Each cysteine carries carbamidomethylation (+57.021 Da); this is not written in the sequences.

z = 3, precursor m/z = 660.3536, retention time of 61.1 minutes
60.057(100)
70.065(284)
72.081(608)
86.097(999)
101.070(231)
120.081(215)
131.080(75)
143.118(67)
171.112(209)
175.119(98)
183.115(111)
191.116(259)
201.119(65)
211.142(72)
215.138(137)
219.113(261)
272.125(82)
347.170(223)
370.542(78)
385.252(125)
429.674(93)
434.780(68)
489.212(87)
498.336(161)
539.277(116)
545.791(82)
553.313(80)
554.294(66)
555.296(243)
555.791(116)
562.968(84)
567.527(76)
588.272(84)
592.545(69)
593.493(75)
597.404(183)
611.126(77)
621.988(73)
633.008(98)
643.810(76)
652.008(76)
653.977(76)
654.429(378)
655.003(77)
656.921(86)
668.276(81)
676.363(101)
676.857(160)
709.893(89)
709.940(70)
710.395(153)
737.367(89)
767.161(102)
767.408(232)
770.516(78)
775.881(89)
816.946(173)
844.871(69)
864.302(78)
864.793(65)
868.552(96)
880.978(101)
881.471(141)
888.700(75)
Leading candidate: AFQVDPTSGSVTLGVLPLR with a sodium ion in place of a proton (+21.982 Da) (unlocalised)
Est. probability: 0.90
Protein: Cadherin-16 (CDH16, O75309) | Protein positions: 390-408 | Species: Homo sapiens
Peak assignments:
60.057(100) ?
70.065(284) imm P
72.081(608) imm V
86.097(999) imm L/I
101.070(231) imm Q
120.081(215) imm F
131.080(75) ?
143.118(67) internal LG-CO
171.112(209) internal LG
175.119(98) y1
183.115(111) ?
191.116(259) a2
201.119(65) ?
211.142(72) internal LP
215.138(137) internal TL
219.113(261) b2
272.125(82) ?
347.170(223) b3
370.542(78) ?
385.252(125) y3
429.674(93) ?
434.780(68) y8^2+
489.212(87) ?
498.336(161) y4
539.277(116) ?
545.791(82) ?
553.313(80) ?
554.294(66) ?
555.296(243) ?
555.791(116) ?
562.968(84) ?
567.527(76) ?
588.272(84) ?
592.545(69) ?
593.493(75) ?
597.404(183) y5
611.126(77) ?
621.988(73) ?
633.008(98) ?
643.810(76) ?
652.008(76) ?
653.977(76) ?
654.429(378) y6
655.003(77) ?
656.921(86) ?
668.276(81) ?
676.363(101) ?
676.857(160) ?
709.893(89) ?
709.940(70) ?
710.395(153) ?
737.367(89) ?
767.161(102) ?
767.408(232) y15^2+
770.516(78) ?
775.881(89) ?
816.946(173) y16^2+
844.871(69) ?
864.302(78) ?
864.793(65) ?
868.552(96) y8
880.978(101) y17^2+
881.471(141) ?
888.700(75) ?

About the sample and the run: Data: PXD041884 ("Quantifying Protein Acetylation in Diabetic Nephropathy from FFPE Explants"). organism=Homo sapiens. The sample: material: kidney explant tissue (formalin-fixed paraffin-embedded); clinical group: non-diabetic control. Digested with trypsin. For these measurements the instrument was 6550 iFunnel Q-TOF LC/MS and fragmentation was done by CID.